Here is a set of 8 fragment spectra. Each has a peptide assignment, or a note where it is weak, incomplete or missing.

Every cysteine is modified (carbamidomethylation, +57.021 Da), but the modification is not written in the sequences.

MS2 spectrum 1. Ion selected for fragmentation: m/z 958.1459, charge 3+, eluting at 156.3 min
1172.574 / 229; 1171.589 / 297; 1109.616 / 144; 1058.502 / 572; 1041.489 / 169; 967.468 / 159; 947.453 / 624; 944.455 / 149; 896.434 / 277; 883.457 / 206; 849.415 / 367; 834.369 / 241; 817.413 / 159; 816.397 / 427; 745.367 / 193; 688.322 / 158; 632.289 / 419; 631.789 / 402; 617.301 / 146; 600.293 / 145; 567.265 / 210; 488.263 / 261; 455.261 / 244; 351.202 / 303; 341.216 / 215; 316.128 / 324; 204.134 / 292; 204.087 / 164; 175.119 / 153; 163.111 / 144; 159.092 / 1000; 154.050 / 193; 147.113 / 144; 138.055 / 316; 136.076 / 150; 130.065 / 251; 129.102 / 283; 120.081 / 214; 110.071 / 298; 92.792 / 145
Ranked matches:
1. VARSM(+15.99)GGKEDLIWELLNQAQEHFGK (90%)
Modifications: oxidation on M5
Monoisotopic mass: 2871.4338 Da
Protein: Serotransferrin (TF, P02787)
Species: Homo sapiens
Interpreted peaks:
* 159.092 = imm(W)
* 1058.502 = y9
* 816.397 = y7
* 849.415 = y22^3
* 316.128 = int(WE)
* 351.202 = y3
* 110.071 = imm(H)
* 1171.589 = y10
* 204.134 = y2
* 129.102 = y1-H2O
* 488.263 = y4
* 341.216 = int(LLN)
* 120.081 = imm(F)
* 745.367 = y6
* 1041.489 = y9-NH3
* 944.455 = y8
* 617.301 = y5
* 600.293 = b6-H2O
* 147.113 = y1

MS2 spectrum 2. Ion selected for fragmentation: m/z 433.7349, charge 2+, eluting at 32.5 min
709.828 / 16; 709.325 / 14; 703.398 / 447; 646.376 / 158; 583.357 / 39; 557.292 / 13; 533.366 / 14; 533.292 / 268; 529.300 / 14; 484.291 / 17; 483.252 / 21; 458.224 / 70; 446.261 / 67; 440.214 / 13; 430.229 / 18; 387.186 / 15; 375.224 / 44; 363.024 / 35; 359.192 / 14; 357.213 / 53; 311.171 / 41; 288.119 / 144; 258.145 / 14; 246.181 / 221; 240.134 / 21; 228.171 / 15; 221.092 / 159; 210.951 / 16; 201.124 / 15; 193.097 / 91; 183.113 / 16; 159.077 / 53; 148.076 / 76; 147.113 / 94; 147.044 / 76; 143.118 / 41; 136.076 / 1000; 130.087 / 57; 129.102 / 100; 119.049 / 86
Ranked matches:
1. YGLSAEVK (99%)
Modifications: none
Monoisotopic mass: 865.4545 Da
Interpreted peaks:
* 136.076 = imm(Y)
* 703.398 = y7
* 533.292 = y5
* 246.181 = y2
* 221.092 = b2
* 646.376 = y6
* 288.119 = int(SAE)
* 129.102 = y1-H2O
* 147.113 = y1
* 193.097 = a2
* 446.261 = y4
* 130.087 = y1-NH3
* 159.077 = int(SA)
* 357.213 = y3-H2O
* 375.224 = y3
* 183.113 = int(LS-H2O)
* 201.124 = int(LS)
* 387.186 = int(SAEV)
* 228.171 = y2-H2O
* 258.145 = y5-H2O^2

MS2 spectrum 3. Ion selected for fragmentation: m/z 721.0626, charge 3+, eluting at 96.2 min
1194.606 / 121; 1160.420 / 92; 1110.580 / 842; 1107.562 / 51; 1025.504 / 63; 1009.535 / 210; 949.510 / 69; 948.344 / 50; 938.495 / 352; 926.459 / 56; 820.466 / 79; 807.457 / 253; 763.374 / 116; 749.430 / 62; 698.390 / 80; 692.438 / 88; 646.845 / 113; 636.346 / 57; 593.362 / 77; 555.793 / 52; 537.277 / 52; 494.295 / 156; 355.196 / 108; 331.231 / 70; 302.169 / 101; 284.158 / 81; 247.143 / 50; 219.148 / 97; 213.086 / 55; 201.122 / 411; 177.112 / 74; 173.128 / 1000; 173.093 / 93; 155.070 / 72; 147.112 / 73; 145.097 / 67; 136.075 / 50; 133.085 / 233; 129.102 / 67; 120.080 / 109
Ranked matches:
1. TEHAKRKTVTAMDVVYALK (99%)
Modifications: none
Monoisotopic mass: 2160.1725 Da
Protein: Histone H4 (H4C1, P62805)
Species: Homo sapiens
Interpreted peaks:
* 173.128 = int(TV-CO)
* 1110.580 = y10
* 201.122 = int(TV)
* 938.495 = y8
* 807.457 = y7
* 1009.535 = y9
* 494.295 = y4
* 646.845 = y12-H2O^2
* 302.169 = int(TVT)
* 173.093 = int(TA)
* 284.158 = int(TVT-H2O)
* 593.362 = y5
* 147.112 = y1
* 331.231 = y3
* 129.102 = y1-H2O
* 145.097 = int(TA-CO)
* 213.086 = b2-H2O
* 555.793 = y10^2
* 136.075 = imm(Y)

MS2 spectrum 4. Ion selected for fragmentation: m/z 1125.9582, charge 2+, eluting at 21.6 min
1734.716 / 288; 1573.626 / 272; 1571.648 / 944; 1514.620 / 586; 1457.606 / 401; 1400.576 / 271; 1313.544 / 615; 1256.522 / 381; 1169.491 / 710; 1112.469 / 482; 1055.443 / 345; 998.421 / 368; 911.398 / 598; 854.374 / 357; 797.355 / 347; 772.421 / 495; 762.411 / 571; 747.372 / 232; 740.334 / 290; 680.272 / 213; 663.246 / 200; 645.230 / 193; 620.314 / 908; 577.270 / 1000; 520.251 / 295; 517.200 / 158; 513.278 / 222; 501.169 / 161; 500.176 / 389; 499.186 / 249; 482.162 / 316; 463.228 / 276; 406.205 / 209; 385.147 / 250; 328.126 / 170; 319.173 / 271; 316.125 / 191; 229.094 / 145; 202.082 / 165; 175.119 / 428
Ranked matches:
1. SGGSGGNYGGGSGSGGGSGGGYGGGSGSR (99%)
Modifications: none
Monoisotopic mass: 2249.8918 Da
Protein: Keratin, type I cytoskeletal 9 (KRT9, P35527)
Species: Homo sapiens
Interpreted peaks:
* 577.270 = y7
* 1571.648 = y21
* 1169.491 = y15
* 1313.544 = y17
* 911.398 = y11
* 1514.620 = y20
* 1112.469 = y14
* 175.119 = y1
* 1457.606 = y19
* 500.176 = b7-NH3
* 1256.522 = y16
* 998.421 = y12
* 854.374 = y10
* 797.355 = y9
* 1055.443 = y13
* 520.251 = y6
* 740.334 = y8
* 1734.716 = y22
* 463.228 = y5
* 1400.576 = y18
* 319.173 = y3
* 385.147 = b6-H2O
* 499.186 = b7-H2O
* 680.272 = b8
* 406.205 = y4
* 663.246 = b8-NH3
* 316.125 = int(SGGN)
* 328.126 = b5-H2O
* 202.082 = b3
* 517.200 = b7
* 229.094 = int(GGN)

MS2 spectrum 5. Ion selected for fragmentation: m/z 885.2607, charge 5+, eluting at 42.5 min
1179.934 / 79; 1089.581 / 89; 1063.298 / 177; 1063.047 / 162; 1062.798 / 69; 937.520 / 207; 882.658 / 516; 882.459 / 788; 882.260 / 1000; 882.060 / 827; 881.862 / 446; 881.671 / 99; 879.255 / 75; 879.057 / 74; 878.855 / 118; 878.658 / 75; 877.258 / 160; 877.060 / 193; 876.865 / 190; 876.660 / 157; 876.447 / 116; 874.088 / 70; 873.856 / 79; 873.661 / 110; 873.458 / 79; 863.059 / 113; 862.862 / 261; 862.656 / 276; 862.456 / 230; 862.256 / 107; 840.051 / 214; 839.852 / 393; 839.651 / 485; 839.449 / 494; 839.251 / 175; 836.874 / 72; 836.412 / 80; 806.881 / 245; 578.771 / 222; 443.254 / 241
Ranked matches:
1. DDANVVRDRDLEVDTTLKSLSQQIENIRSPEGSRKNPAR (60%)
2. none of these (40%)
Interpreted peaks:
* 882.260 = precursor-NH3^5 2nd isotope
* 882.060 = precursor-NH3^5 isotope
* 882.459 = precursor-NH3^5 3rd isotope
* 839.449 = y37^5 isotope
* 839.651 = y37^5 2nd isotope
* 881.862 = precursor-NH3^5
* 839.852 = y37^5 3rd isotope
* 862.656 = y38^5 2nd isotope
* 862.862 = y38^5 3rd isotope
* 806.881 = b14^2
* 443.254 = y8^2
* 862.456 = y38^5 isotope
* 578.771 = b10^2
* 937.520 = y25^3
* 839.251 = y37^5
* 862.256 = y38^5
* 881.671 = precursor-H2O^5
* 1089.581 = y29^3
* 1179.934 = b31^3

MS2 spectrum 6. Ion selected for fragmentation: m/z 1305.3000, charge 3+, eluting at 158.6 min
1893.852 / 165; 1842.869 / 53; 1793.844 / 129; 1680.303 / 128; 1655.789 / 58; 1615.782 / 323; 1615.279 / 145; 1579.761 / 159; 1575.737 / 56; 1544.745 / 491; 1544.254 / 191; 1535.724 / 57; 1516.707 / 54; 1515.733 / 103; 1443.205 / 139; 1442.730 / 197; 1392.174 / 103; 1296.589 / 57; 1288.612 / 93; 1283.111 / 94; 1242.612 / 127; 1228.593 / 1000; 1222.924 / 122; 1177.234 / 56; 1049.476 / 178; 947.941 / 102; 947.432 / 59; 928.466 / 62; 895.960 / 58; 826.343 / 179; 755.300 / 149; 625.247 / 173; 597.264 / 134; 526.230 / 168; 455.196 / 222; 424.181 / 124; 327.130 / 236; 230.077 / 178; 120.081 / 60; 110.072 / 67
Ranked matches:
1. NDPPMEAAGFTAQVIILNHPGQISAGYAPVLDCHTAH via the M+1 peak (65%)
2. NDPPMEAAGFTAQVIILN(+0.98)HPGQISAGYAPVLDCHTAH (10%)
3. NDPPMEAAGFTAQ(+0.98)VIILNHPGQISAGYAPVLDCHTAH (10%)
4. none of these (15%)
Protein: Elongation factor 1-alpha 1 (EEF1A1, P68104)
Species: Homo sapiens
Interpreted peaks (best match):
* 1228.593 = y35^3
* 1544.745 = y29^2 isotope
* 1615.782 = y31^2 isotope
* 327.130 = b3
* 455.196 = int(PPME)
* 1544.254 = y29^2
* 826.343 = b8
* 230.077 = b2
* 1049.476 = y9
* 625.247 = y5
* 526.230 = int(PPMEA)
* 1893.852 = y18
* 1579.761 = y30^2
* 755.300 = b7
* 1615.279 = y31^2
* 597.264 = int(PPMEAA)
* 1793.844 = y34^2
* 1242.612 = y23^2
* 424.181 = b4
* 1515.733 = y28^2
* 947.941 = y18^2 isotope
* 110.072 = imm(H)
* 120.081 = imm(F)
* 947.432 = y18^2
* 1655.789 = b16
* 1535.724 = y29-NH3^2

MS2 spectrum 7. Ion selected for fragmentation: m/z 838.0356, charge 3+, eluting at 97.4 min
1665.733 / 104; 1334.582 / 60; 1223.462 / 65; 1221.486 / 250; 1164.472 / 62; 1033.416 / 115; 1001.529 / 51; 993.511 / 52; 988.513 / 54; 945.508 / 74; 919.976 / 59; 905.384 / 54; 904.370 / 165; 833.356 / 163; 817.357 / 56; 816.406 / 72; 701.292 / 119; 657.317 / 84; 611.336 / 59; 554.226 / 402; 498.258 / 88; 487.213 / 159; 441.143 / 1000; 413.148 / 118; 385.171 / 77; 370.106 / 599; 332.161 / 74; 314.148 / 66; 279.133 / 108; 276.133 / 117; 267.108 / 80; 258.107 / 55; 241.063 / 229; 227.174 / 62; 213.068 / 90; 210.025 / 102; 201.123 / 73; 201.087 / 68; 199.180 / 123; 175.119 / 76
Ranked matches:
1. CPEALFQPSFLGMESCGIHETT via the M+1 peak (90%)
Modifications: only the fixed ones
Monoisotopic mass: 2510.0916 Da
Interpreted peaks:
* 1221.486 = y11
* 904.370 = y8
* 833.356 = y15^2
* 487.213 = y4
* 1033.416 = y9
* 1665.733 = y15
* 657.317 = y6
* 332.161 = int(PSF)
* 314.148 = int(PSF-H2O)
* 1164.472 = y10
* 1334.582 = y12
* 817.357 = y7

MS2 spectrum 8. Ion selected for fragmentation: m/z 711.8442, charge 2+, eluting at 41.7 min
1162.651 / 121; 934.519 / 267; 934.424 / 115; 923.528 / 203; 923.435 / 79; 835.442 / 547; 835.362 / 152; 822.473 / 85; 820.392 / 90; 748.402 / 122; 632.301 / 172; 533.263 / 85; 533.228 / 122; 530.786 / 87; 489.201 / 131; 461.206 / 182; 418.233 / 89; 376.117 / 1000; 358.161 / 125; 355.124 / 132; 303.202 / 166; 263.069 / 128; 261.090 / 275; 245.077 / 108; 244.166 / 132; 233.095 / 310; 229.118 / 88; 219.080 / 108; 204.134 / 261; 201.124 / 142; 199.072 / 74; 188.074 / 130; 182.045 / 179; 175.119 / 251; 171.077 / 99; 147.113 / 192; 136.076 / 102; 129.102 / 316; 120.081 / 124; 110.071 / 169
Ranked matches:
1. MEDLVSSKDDVGK (99%)
Modifications: none
Monoisotopic mass: 1421.6708 Da
Protein: Myosin-11 (MYH11, P35749)
Species: Homo sapiens
Interpreted peaks:
* 376.117 = b3
* 129.102 = y1-H2O
* 233.095 = a2
* 261.090 = b2
* 204.134 = y2
* 147.113 = y1
* 461.206 = a4
* 303.202 = y3
* 489.201 = b4
* 358.161 = int(EDL)
* 418.233 = y4

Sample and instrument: In terms of species, the sample is from Homo sapiens. Precursors were fragmented using HCD.